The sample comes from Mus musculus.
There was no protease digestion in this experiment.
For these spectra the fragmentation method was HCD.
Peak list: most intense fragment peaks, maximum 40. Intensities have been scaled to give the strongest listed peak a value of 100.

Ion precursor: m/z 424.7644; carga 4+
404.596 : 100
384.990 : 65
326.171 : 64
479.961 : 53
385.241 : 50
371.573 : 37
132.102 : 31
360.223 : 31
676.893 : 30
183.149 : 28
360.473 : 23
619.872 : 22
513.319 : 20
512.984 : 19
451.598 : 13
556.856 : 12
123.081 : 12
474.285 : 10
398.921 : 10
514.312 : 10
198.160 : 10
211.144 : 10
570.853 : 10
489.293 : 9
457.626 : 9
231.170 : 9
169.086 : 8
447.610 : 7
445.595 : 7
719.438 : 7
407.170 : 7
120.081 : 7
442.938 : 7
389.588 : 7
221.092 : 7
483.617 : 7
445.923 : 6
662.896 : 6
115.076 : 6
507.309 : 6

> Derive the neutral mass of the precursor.
M = (m/z − 1.00728) × 4 = 1695.028 Da.

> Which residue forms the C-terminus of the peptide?
Leucine or isoleucine (L/I)

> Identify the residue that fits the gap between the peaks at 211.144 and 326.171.
With a residue mass of 115.027, aspartate (D) matches the gap of 115.027.

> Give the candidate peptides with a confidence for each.
#1 PIDVRRPLYKNIVL (secure)

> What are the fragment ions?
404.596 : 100 [?]
384.990 : 65 [?]
326.171 : 64 [b(3)]
479.961 : 53 [?]
385.241 : 50 [?]
371.573 : 37 [?]
132.102 : 31 [y(1)]
360.223 : 31 [b(6)-H2O 2+]
676.893 : 30 [b(11) 2+]
183.149 : 28 [a(2)]
360.473 : 23 [?]
619.872 : 22 [b(10) 2+]
513.319 : 20 [?]
512.984 : 19 [?]
451.598 : 13 [b(11) 3+]
556.856 : 12 [?]
123.081 : 12 [?]
474.285 : 10 [?]
398.921 : 10 [?]
514.312 : 10 [?]
198.160 : 10 [?]
211.144 : 10 [b(2)]
570.853 : 10 [?]
489.293 : 9 [b(12) 3+]
457.626 : 9 [y(11) 3+]
231.170 : 9 [y(2)]
169.086 : 8 [?]
447.610 : 7 [?]
445.595 : 7 [?]
719.438 : 7 [b(6)-H2O]
407.170 : 7 [?]
120.081 : 7 [?]
442.938 : 7 [?]
389.588 : 7 [?]
221.092 : 7 [?]
483.617 : 7 [?]
445.923 : 6 [?]
662.896 : 6 [?]
115.076 : 6 [?]
507.309 : 6 [?]

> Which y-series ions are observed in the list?
y1, y2 and y11.